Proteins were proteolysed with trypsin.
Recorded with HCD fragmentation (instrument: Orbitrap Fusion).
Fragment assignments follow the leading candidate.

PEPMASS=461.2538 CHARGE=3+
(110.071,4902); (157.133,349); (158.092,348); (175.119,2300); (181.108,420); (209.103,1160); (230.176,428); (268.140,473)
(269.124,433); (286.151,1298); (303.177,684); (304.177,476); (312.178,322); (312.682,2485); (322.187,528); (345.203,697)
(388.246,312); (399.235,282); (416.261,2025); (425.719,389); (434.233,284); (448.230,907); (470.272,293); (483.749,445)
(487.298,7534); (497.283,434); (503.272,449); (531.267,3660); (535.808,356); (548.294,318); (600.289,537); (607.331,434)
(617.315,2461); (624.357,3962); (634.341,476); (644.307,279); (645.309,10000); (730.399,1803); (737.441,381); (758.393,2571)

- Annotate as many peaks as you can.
  175.119 = y1 +R; 303.177 = y2 +Q; 416.261 = y3 +I; 487.298 = y4 +A; 624.357 = y5 +H; 312.682 = y5(2+); 737.441 = y6 +I; 645.309 = b4; 758.393 = b5 +I; 448.230 = b6(2+) +H; 483.749 = b7(2+) +A; 158.092 = y1-NH3; 286.151 = y2-NH3; 399.235 = y3-NH3; 470.272 = y4-NH3; 607.331 = y5-NH3; 181.108 = internal HA-CO; 209.103 = internal HA; 322.187 = internal IHA; 110.071 = H immonium

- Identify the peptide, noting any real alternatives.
  - [+229.1629]-DDANIHAIQR (prob. 99%)

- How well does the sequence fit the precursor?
  We calculate m/z 461.2510, so the error is +6.0 ppm.

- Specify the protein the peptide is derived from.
  Phosphoheptose isomerase (gmhA, P63225), residues 23 to 32.

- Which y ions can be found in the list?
  y1, y2, y3, y4, y5 and y6.

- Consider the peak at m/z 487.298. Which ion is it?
  Ion: y4. m/z: 487.298. Corresponds to the last 4 residues (AIQR), charge 1+.